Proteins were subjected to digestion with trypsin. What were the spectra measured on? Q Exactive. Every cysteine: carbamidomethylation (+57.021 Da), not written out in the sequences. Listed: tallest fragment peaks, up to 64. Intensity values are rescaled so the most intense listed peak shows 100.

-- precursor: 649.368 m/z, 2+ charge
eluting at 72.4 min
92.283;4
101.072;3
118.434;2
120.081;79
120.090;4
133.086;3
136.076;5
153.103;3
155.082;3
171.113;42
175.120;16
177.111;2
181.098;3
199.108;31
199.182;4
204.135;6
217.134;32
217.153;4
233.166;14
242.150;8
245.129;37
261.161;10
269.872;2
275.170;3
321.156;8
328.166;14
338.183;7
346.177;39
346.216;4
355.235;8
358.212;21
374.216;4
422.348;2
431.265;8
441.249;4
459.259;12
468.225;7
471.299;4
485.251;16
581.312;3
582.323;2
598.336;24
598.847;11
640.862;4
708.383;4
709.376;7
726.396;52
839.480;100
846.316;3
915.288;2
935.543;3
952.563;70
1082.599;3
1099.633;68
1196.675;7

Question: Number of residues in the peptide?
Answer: 10 residues in total.

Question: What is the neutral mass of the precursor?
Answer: The value is 1296.721 Da, the product of (m/z − 1.00728) and 2.

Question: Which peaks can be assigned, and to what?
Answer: 175.12 (y1), 338.18 (y2), 485.25 (y3), 598.34 (y4), 726.40 (y5), 839.48 (y6), 952.56 (y7), 1099.63 (y8), 1196.68 (y9), 598.85 (y9++), 199.11 (b2), 346.18 (b3), 459.26 (b4), 321.16 (y2-NH3), 468.23 (y3-NH3), 581.31 (y4-NH3), 709.38 (y5-NH3), 935.54 (y7-NH3), 1082.60 (y8-NH3), 181.10 (b2-H2O), 328.17 (b3-H2O), 441.25 (b4-H2O), 171.11 (a2), 431.27 (a4), 640.86 (prec-NH3++), 217.13 (internal-PF-CO), 233.17 (internal-FL-CO), 242.15 (internal-LQ), 245.13 (internal-PF), 261.16 (internal-FL), 355.24 (internal-LLQ), 358.21 (internal-PFL), 471.30 (internal-PFLL), 101.07 (imm Q), 120.08 (imm F), 136.08 (imm Y)

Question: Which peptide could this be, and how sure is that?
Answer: TPFLLQLFYR (prob. 0.99)

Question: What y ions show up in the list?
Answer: y1, y2, y3, y4, y5, y6, y7, y8 and y9.